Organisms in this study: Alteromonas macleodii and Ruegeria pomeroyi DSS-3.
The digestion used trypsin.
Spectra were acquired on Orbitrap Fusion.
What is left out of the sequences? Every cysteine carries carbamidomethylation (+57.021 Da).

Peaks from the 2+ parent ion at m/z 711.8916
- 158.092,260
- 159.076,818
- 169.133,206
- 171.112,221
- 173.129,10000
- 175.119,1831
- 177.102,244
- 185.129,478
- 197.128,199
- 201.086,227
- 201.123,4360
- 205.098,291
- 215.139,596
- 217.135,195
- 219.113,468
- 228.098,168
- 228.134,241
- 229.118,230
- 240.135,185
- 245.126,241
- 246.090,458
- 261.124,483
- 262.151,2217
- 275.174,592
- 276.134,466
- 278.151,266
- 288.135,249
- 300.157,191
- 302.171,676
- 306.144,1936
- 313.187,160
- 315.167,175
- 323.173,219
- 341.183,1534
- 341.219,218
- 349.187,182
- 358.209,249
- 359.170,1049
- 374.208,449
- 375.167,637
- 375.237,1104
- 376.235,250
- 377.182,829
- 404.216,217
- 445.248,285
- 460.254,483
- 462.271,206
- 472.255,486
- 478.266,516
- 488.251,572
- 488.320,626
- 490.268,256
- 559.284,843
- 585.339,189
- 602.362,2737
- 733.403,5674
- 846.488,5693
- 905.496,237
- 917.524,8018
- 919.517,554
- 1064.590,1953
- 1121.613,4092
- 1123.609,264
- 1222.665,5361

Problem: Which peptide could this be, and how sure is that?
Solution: SITGFALMNLLSR (99%)

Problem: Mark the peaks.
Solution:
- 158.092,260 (y1-17)
- 159.076,818 (int(TG))
- 169.133,206 (none)
- 171.112,221 (none)
- 173.129,10000 (a2)
- 175.119,1831 (y1)
- 177.102,244 (int(GF-28))
- 185.129,478 (int(AL))
- 197.128,199 (int(IT-18))
- 201.086,227 (none)
- 201.123,4360 (b2)
- 205.098,291 (int(GF))
- 215.139,596 (int(IT))
- 217.135,195 (none)
- 219.113,468 (int(FA))
- 228.098,168 (none)
- 228.134,241 (int(NL))
- 229.118,230 (none)
- 240.135,185 (none)
- 245.126,241 (y2-17)
- 246.090,458 (int(MN))
- 261.124,483 (none)
- 262.151,2217 (y2)
- 275.174,592 (none)
- 276.134,466 (int(GFA))
- 278.151,266 (none)
- 288.135,249 (int(TGF-18))
- 300.157,191 (none)
- 302.171,676 (b3)
- 306.144,1936 (int(TGF))
- 313.187,160 (none)
- 315.167,175 (none)
- 323.173,219 (none)
- 341.183,1534 (b4-18)
- 341.219,218 (int(NLL))
- 349.187,182 (none)
- 358.209,249 (y3-17)
- 359.170,1049 (none)
- 374.208,449 (none)
- 375.167,637 (none)
- 375.237,1104 (y3)
- 376.235,250 (none)
- 377.182,829 (int(TGFA))
- 404.216,217 (none)
- 445.248,285 (none)
- 460.254,483 (none)
- 462.271,206 (none)
- 472.255,486 (none)
- 478.266,516 (none)
- 488.251,572 (b5-18)
- 488.320,626 (y4)
- 490.268,256 (none)
- 559.284,843 (b6-18)
- 585.339,189 (y5-17)
- 602.362,2737 (y5)
- 733.403,5674 (y6)
- 846.488,5693 (y7)
- 905.496,237 (none)
- 917.524,8018 (y8)
- 919.517,554 (none)
- 1064.590,1953 (y9)
- 1121.613,4092 (y10)
- 1123.609,264 (none)
- 1222.665,5361 (y11)

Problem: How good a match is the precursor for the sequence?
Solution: Theoretical m/z 711.8923; mass error -1.0 ppm.

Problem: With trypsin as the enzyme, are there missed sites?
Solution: Zero missed sites.